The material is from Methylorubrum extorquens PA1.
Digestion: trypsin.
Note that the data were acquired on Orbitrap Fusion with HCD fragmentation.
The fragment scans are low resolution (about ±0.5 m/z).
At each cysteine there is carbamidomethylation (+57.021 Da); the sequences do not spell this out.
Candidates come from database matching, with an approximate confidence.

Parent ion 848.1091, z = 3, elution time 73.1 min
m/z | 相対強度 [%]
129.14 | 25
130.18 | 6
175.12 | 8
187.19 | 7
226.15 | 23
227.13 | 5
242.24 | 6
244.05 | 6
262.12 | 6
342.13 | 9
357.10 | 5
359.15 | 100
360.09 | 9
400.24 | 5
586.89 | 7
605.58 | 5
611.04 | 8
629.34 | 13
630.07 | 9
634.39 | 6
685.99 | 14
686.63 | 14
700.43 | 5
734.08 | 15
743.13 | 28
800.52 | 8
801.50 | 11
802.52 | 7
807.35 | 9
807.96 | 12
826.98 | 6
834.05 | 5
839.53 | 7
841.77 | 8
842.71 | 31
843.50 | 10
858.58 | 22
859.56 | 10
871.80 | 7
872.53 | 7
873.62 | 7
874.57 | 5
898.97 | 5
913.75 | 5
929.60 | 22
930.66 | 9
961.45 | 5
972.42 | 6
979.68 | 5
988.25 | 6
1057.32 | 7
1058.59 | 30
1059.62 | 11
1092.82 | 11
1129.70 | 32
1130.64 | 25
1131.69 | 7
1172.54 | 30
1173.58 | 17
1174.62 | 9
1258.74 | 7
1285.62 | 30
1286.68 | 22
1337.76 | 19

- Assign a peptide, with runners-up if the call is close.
  SLNERAEAGEDLKAEAGTLLDLAR (0.99)

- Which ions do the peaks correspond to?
  175.12 y1+ | 359.15 y3+ | 700.43 y6+ | 801.50 y7+ | 858.58 y8+ | 929.60 y9+ | 1058.59 y10+ | 1129.70 y11+ | 629.34 y12++ | 685.99 y13++ | 800.52 b7+ | 1172.54 b11+ | 586.89 b11++ | 1285.62 b12+ | 743.13 b14++ | 807.35 b15++ | 1092.82 b21++ | 634.39 b12-H2O++ | 734.08 b14-H2O++ | 834.05 b16-H2O++ | 360.09 y3+ isotope | 802.52 y7+ isotope | 859.56 y8+ isotope | 930.66 y9+ isotope | 1059.62 y10+ isotope | 1130.64 y11+ isotope | 1173.58 b11+ isotope | 1286.68 b12+ isotope